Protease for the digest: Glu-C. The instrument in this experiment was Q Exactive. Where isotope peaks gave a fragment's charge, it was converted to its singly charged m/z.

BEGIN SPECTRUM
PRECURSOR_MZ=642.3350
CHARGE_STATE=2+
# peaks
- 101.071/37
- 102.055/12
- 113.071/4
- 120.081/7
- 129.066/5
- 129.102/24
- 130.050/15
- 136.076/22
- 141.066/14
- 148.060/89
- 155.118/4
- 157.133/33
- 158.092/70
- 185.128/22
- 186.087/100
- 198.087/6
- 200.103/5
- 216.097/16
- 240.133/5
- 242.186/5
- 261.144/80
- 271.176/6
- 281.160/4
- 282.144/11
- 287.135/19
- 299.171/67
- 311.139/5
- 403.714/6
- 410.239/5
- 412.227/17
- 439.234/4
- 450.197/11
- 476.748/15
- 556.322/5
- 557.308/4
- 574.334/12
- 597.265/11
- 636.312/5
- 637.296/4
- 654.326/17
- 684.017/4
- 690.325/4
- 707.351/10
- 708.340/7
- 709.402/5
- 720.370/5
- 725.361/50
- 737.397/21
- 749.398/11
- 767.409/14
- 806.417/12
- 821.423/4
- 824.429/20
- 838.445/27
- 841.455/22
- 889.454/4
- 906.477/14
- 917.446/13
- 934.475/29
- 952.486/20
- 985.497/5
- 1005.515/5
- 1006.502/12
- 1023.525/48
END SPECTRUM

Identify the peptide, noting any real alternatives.
- NAIKFYSQAIE | 99%

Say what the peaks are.
* 186.09 = b2
* 148.06 = y1
* 261.14 = y2
* 158.09 = a2
* 299.17 = b3
* 1023.53 = b9
* 101.07 = imm. Q
* 157.13 = internal-AI-CO
* 934.48 = b8-H2O
* 185.13 = internal-AI
* 136.08 = imm. Y
* 737.40 = b6
* 952.49 = b8
* 824.43 = b7
* 287.14 = internal-SQA
* 216.10 = internal-SQ
* 130.05 = y1-H2O
* 476.75 = b8²⁺
* 574.33 = b5
* 806.42 = b7-H2O
* 102.06 = imm. E
* 1006.50 = b9-NH3
* 282.14 = b3-NH3
* 450.20 = internal-YSQA
* 120.08 = imm. F
* 403.71 = b7-H2O²⁺
* 271.18 = a3
* 198.09 = internal-SQ-H2O
* 720.37 = b6-NH3
* 985.50 = y8
* 1005.52 = b9-H2O
* 242.19 = internal-IK
* 556.32 = b5-H2O
* 311.14 = internal-FY
* 709.40 = a6
* 410.24 = b4-NH3
* 200.10 = internal-QA
* 281.16 = b3-H2O
* 557.31 = b5-NH3
* 439.23 = internal-KFY

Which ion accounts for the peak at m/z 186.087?
What appears at m/z 186.087 is b2, namely the first 2 residues (NA), charge 1+.

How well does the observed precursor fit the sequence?
That is an error of -0.2 ppm, since the calculated m/z is 642.3352.